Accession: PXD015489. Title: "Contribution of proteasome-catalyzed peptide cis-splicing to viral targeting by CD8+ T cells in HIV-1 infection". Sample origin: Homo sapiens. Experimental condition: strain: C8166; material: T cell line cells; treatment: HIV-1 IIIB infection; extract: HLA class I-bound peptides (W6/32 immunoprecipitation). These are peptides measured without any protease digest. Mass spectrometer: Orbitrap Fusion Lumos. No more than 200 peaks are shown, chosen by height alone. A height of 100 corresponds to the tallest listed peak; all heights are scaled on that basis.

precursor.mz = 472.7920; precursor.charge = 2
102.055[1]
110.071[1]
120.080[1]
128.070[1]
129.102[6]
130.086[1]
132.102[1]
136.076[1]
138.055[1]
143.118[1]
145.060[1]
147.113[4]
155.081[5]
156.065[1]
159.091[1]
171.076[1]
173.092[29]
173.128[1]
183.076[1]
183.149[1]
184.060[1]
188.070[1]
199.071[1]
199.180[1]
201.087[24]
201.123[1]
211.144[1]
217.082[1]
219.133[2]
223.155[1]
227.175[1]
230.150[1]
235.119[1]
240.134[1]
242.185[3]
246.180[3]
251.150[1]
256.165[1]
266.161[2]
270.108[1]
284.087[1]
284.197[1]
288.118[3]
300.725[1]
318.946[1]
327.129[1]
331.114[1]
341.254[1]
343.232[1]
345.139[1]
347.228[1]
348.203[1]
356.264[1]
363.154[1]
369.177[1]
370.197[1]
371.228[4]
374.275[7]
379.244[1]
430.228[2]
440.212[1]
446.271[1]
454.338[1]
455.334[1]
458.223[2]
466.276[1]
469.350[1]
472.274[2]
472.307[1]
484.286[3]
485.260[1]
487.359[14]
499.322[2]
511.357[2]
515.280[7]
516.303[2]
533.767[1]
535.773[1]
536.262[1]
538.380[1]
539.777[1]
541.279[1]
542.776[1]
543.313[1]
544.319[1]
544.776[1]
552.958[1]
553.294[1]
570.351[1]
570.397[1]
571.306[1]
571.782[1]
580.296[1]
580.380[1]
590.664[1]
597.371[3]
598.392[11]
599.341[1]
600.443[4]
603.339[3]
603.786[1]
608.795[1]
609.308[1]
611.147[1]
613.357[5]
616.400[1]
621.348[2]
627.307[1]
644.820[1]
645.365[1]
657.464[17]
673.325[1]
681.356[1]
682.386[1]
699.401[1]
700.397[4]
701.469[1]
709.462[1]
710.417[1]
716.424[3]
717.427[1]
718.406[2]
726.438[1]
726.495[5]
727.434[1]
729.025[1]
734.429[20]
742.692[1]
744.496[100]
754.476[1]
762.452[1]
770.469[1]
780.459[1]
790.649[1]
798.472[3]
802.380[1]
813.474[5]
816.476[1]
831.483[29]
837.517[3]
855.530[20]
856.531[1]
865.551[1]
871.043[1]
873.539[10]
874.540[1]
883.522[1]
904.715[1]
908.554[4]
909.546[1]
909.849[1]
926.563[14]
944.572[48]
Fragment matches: y_7 = 744.496, p = 944.572, a_2 = 173.092, b_2 = 201.087, y_8-H2O = 855.530, y_6 = 657.464, y_4 = 487.359, y_8 = 873.539, y_3 = 374.275, y_1-H2O = 129.102, y_5 = 600.443, int. SGII = 371.228, y_1 = 147.113, y_2 = 246.180, b_8 = 798.472, int. IK = 242.185, b_3 = 288.118, b_5 = 458.223, a_5 = 430.228, b_4-H2O = 327.129, y_1-NH3 = 130.086, b_4 = 345.139, b_5-H2O = 440.212, b_6 = 571.306, b_8-H2O = 780.459, int. II-CO = 199.180, b_7 = 699.401, y_3-H2O = 356.264, int. IKV = 341.254, a_6 = 543.313, b_3-H2O = 270.108, y_5 2+ = 300.725, int. ES = 217.082, y_4-H2O = 469.350, int. ES-H2O = 199.071, int. IIKV = 454.338, b_6-H2O = 553.294, int. SG = 145.060, int. GII = 284.197, immonium E = 102.055, int. II = 227.175, y_8 isotope = 874.540, b_2-H2O = 183.076, a_6 isotope = 544.319, y_8-H2O isotope = 856.531
Rank 1: AESGIIKVK
Probability: 99%
Modified residues: none
Chemical formula: C42H77N11O13
Monoisotopic mass: 943.5702 Da
Share of listed intensity explained: 64%
Bond coverage: 8 of 8
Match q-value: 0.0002
Protein match: Protein MON2 homolog (MON2, Q7Z3U7)
Residues: 39-47
Protein's organism: Homo sapiens
Order taken from the database: none
Likely interfering peptide: IPHIHKSL (2+), giving y_1 = 132.102, b_2 = 211.144, y_2 = 219.133, y_3 = 347.228, b_3 = 348.203, y_4 = 484.286, y_5 = 597.371, b_6 = 726.438, y_6 = 734.429, b_7 = 813.474, y_7 = 831.483